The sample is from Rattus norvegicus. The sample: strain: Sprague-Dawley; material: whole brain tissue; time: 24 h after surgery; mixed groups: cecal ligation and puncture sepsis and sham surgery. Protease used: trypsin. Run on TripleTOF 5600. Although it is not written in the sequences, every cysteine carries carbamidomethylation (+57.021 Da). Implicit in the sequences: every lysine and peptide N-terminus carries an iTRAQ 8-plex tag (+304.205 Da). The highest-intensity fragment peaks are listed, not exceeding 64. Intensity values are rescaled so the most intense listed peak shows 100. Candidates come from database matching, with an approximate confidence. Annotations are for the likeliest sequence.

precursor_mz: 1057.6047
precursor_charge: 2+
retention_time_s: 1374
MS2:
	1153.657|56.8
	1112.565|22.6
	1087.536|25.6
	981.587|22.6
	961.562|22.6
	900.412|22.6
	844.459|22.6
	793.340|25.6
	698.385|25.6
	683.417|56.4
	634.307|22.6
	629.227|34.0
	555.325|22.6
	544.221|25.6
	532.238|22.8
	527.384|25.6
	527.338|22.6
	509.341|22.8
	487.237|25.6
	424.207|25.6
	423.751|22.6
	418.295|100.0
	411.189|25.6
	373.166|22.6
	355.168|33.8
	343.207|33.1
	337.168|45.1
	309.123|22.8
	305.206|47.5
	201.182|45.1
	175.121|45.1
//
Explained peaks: 175.121 y1; 343.207 y3; 698.385 y6; 1153.657 y11; 418.295 b1; 683.417 b3; 1087.536 b7-H2O
Best match: LHQYDGSIVVIQNPAR
Estimated confidence: 90%
Precursor error: +17.1 ppm
Cleavages seen: 6 of 15
Source protein: Cell adhesion molecule 4 (Cadm4, Q1WIM1)
Protein positions: 46-61
Order not fixed by the main ion series: H2-Q3, Y4-D5, G6-V10, I11-N13, P14-A15